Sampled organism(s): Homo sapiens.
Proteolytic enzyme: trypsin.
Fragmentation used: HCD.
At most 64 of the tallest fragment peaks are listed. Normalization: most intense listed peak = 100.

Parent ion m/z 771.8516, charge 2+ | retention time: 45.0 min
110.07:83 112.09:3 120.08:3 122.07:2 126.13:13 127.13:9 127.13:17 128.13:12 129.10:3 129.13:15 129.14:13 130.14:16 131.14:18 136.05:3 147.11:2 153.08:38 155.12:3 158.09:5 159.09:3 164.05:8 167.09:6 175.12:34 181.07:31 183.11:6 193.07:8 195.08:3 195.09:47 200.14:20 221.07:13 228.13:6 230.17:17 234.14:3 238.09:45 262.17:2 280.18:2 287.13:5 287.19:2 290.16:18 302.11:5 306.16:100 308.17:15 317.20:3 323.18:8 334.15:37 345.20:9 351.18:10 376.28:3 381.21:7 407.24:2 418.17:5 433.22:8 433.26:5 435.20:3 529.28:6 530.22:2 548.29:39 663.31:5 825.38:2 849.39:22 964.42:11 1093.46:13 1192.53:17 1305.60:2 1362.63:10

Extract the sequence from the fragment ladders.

The neutral mass is 1541.689 Da for the 2+ precursor at m/z 771.8516.

y ladder from the C-terminus, baseline water + proton = 19.018:
y1 175.12: +156.10 = R
y3 435.20: +260.08 = a gap consistent with E + M
y4 548.29: +113.09 = L/I
y5 663.31: +115.02 = D
y6 849.39: +186.08 = W
y7 964.42: +115.03 = D
y8 1093.46: +129.04 = E
y9 1192.53: +99.07 = V
y10 1305.60: +113.07 = L/I
y11 1362.63: +57.03 = G
Taking the last y ion from MH+ leaves 180.07 = H with the terminal +43.01

The b ions, taken from the N-terminus, build up from a proton (1.007):
b1 181.07: +180.06 = H with the terminal +43.01
b2 238.09: +57.02 = G
b3 351.18: +113.09 = L/I

The steps fix [+43.0058]-HGLVEDWDL{260.08}R, where a mass stands for residues that they leave open. Leu and Ile weigh the same, so both are written L.

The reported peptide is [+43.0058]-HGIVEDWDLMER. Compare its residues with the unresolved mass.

260.08 Da is ME, whose residues add up to 260.083.
Total: 1541.693 Da calculated, 1541.689 Da from the precursor.

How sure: very strong
Peaks accounted for: imm(H) (110.07), imm(R-NH3) (112.09), a1 (153.08), y1-NH3 (158.09), imm(W) (159.09), y1 (175.12), b1 (181.07), b2 (238.09), y2-NH3 (287.13), int DW (302.11), a3 (323.18), b3 (351.18), y3-NH3 (418.17), y3 (435.20), int VEDW (530.22), y4 (548.29), y5 (663.31), y6 (849.39), y7 (964.42), y8 (1093.46), y9 (1192.53), y10 (1305.60), y11 (1362.63)